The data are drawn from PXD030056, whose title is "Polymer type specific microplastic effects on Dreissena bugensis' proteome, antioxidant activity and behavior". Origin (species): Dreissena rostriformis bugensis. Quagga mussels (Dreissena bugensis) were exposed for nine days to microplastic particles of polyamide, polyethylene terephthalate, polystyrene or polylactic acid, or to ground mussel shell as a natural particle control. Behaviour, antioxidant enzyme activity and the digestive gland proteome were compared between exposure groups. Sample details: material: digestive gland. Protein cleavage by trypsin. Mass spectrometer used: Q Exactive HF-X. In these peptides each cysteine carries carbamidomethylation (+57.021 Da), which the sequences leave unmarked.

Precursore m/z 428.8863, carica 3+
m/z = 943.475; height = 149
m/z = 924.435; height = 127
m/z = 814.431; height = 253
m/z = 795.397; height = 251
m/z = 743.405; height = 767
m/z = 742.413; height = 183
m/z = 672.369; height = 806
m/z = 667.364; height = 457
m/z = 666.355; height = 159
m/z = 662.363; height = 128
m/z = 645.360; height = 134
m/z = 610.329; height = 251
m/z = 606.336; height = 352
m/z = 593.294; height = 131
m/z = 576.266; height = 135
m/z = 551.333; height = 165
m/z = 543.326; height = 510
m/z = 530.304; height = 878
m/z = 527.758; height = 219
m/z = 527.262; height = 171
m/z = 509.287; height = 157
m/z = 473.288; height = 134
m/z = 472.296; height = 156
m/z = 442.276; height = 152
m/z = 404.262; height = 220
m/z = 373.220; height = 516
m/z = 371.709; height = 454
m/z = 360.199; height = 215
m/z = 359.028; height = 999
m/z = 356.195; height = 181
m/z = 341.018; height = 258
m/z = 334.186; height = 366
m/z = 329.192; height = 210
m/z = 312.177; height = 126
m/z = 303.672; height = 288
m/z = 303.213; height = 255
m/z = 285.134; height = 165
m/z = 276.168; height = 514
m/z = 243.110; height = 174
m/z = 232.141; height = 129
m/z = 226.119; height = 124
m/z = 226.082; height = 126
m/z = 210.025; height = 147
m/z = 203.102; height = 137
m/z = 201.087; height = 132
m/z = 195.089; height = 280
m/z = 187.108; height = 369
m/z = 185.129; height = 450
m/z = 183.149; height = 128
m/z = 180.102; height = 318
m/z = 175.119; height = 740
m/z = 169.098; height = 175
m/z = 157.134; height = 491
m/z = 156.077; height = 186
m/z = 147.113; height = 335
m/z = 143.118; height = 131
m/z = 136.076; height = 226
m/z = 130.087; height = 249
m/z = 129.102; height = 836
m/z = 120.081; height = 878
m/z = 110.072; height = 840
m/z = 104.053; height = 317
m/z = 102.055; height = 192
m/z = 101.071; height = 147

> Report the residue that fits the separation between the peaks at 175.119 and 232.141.
The match is glycine (G): gap 57.022, residue mass 57.021.

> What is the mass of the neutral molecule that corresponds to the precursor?
1283.637 Da. Working: subtract the proton mass 1.00728 from the m/z, then multiply by 3.

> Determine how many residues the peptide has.
11 amino acid residues.

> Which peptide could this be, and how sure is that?
VNQEFHGIQGR (firm, 99%)

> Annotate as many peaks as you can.
101.071 (imm Q), 102.055 (imm E), 110.072 (imm H), 120.081 (imm F), 175.119 (y1), 232.141 (y2), 334.186 (y6^2+), 356.195 (int. GIQG), 360.199 (y3), 473.288 (y4), 527.262 (b9^2+), 527.758 (y9-NH3^2+), 530.304 (y5), 593.294 (y10^2+), 667.364 (y6), 814.431 (y7), 943.475 (y8)

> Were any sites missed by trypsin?
The peptide contains none.

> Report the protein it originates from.
Alpha-galactosidase (DPMN_113170, A0A9D4KHH6, Dreissena polymorpha), residues 304 to 314.

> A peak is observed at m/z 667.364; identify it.
The identity of the m/z 667.364 peak is y6: the last 6 residues (HGIQGR), charge 1+.